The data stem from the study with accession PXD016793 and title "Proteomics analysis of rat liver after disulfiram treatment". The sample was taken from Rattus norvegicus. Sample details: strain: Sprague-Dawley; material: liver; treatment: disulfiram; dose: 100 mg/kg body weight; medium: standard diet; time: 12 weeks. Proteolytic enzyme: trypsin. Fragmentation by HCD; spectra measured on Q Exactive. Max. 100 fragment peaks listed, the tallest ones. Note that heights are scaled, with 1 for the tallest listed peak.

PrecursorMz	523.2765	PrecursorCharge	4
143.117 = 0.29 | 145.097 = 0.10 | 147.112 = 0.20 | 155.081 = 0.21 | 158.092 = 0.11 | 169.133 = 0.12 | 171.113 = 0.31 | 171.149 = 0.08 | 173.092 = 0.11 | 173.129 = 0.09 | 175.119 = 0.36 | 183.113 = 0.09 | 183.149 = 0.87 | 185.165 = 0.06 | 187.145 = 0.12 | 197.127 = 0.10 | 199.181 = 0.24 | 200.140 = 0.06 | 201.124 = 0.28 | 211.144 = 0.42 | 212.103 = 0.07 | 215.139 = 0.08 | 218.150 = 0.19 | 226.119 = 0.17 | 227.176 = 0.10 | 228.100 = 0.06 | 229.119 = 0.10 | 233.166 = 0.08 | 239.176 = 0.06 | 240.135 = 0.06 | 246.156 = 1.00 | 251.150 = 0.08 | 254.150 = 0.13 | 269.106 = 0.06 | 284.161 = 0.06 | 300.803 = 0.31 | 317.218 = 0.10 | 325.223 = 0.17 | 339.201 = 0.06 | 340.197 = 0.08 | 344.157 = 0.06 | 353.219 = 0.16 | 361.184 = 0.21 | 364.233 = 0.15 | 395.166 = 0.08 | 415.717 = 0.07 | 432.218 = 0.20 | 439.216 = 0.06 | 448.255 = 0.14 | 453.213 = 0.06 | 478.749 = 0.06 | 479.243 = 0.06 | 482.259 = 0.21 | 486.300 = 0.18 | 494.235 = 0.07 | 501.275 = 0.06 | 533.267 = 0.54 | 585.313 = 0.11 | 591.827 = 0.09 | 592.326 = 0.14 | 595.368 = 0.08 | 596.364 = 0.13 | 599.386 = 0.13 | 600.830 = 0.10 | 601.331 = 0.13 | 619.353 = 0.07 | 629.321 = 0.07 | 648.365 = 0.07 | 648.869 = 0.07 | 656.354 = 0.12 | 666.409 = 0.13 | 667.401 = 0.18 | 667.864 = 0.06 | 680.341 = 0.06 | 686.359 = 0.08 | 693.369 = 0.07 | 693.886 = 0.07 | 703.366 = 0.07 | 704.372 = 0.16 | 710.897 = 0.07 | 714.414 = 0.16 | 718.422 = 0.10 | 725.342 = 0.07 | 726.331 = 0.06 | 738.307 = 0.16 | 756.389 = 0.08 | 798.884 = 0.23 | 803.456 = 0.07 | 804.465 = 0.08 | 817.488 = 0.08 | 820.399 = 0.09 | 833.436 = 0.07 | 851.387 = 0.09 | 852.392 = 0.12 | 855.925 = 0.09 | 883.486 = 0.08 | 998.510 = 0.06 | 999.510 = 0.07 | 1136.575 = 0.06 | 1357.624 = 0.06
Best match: IGIPLFGEQHDNIAHMVAK
Conf.: very strong, 99%
Modifications: none | Chemical formula: C94H148N26O26S | Error: -0.5 ppm | Cleavages seen: 11 of 18 | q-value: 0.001 | From protein: UDP-glucuronosyltransferase (Ugt2b35, F7FMW8) | Location: 392-410 | Precursor neutral mass: 2089.077 Da | Peptide ends: one end was not made by the enzyme | Residues whose order the peaks leave open: I1-G2, I3-L5, G7-H10, N12-I13
Interpreted peaks:
b2	171.113
a2	143.117
y2-NH3	201.124
y14++	798.884
y1	147.112
y2	218.150
y4	448.255
y6	656.354
y5	585.313
y3	317.218
y8	883.486
y13++	725.342
y9 isotope	999.510
y2-H2O	200.140
y9	998.510